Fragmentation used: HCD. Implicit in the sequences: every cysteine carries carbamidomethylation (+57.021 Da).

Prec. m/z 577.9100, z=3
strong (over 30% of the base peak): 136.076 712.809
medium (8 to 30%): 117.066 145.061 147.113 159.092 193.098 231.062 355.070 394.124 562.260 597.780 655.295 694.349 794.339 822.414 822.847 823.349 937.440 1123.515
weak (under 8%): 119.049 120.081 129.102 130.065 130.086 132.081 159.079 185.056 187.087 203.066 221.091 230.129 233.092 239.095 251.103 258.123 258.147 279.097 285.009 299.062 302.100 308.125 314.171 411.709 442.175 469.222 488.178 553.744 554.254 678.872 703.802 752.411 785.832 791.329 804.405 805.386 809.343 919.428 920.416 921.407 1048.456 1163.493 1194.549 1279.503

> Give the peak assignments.
y1 (147.11); y5 (694.35); y6 (822.41); y6^2 (411.71); y7 (937.44); y7^2 (469.22); y8 (1123.52); y8^2 (562.26); y9 (1194.55); y9^2 (597.78); y10^2 (655.30); y11^2 (712.81); y12^2 (794.34); y13^2 (822.85); b2 (145.06); b3 (308.13); y1-H2O (129.10); y1-NH3 (130.09); y2-H2O (258.15); y6-H2O (804.41); y6-NH3 (805.39); y7-H2O (919.43); y7-NH3 (920.42); y8-NH3^2 (553.74); y11-H2O^2 (703.80); y12-NH3^2 (785.83); a2 (117.07); int. GY-CO (193.10); int. DD-CO (203.07); int. GY (221.09); int. AW-CO (230.13); int. DD (231.06); int. YD-CO (251.10); int. AW (258.12); int. YD (279.10); int. DDA (302.10); int. YDD (394.12); int. DDAW (488.18); immonium F (120.08); immonium Y (136.08); immonium W (159.09); y13^2 iso1 (823.35)

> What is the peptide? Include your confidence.
SGYDDAWDQDRFEK (confidence 90%)

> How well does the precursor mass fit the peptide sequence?
The calculated m/z comes out at 577.9130, for an error of -5.2 ppm.